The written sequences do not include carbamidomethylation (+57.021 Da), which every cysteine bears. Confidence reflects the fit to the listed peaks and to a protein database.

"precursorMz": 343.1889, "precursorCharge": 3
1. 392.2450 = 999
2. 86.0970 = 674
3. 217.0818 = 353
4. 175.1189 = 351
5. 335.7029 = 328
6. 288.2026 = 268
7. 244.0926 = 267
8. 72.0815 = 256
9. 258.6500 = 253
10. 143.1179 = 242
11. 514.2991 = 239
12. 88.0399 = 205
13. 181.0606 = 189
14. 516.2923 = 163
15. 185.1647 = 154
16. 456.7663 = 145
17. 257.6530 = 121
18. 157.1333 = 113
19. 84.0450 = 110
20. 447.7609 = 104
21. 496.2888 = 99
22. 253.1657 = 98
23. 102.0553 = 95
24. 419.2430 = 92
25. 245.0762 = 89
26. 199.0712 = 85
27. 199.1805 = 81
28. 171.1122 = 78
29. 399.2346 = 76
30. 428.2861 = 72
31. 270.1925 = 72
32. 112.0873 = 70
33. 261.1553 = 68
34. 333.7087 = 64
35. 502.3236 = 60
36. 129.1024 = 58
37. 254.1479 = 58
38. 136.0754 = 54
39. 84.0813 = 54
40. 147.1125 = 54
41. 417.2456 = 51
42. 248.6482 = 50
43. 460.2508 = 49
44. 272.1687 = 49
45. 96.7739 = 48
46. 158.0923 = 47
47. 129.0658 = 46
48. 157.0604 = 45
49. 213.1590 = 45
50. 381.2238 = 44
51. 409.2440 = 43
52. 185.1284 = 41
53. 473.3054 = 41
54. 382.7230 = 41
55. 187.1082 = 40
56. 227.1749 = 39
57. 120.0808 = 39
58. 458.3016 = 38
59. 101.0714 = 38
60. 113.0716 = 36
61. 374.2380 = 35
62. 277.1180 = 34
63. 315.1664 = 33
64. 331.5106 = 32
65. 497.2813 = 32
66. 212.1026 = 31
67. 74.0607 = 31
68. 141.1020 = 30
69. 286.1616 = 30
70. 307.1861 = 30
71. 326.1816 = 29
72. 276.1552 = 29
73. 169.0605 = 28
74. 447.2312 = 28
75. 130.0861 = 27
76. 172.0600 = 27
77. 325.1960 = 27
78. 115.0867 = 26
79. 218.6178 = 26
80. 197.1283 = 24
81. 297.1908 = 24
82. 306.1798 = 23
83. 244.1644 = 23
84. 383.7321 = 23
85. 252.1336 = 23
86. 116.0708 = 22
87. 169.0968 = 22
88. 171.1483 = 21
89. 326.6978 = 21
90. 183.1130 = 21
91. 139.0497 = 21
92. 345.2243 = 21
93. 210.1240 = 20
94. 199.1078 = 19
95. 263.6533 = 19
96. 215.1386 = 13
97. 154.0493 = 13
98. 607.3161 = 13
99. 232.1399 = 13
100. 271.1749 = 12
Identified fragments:
- y1 +R, 175.1189
- y2 +L, 288.2026
- y3 +E, 417.2456
- y4 +P, 514.2991
- y4(2+), 257.6530
- y5(2+) +R, 335.7029
- y6(2+) +L, 392.2450
- y7(2+) +E, 456.7663
- b2 +DE, 245.0762
- y1-NH3, 158.0923
- y2-H2O, 270.1925
- y2-NH3, 271.1749
- y3-H2O, 399.2346
- y4-H2O, 496.2888
- y4-H2O(2+), 248.6482
- y5-H2O(2+), 326.6978
- y6-NH3(2+), 383.7321
- y7-H2O(2+), 447.7609
- a1, 88.0399
- a2, 217.0818
- E-H2O immonium, 84.0450
- L/I immonium, 86.0970
- E immonium, 102.0553
- R-NH3 immonium, 112.0873
Interpretation: DELRPELR
How sure: 99%
Also possible: none in contention
Calculated mass: 1026.5458 Da
Bond coverage: 7 of 7

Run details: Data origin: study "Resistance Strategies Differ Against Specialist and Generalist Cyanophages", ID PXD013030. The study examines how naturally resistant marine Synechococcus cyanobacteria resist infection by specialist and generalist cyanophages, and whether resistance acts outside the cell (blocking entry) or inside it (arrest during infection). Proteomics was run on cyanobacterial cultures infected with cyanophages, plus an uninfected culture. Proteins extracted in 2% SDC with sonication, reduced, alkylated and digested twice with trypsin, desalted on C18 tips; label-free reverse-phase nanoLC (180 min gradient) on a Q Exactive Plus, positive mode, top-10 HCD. Sample conditions: organism: Synechococcus; treatment: cyanophage infection. Digestion of the proteins employed trypsin. Fragmented by HCD.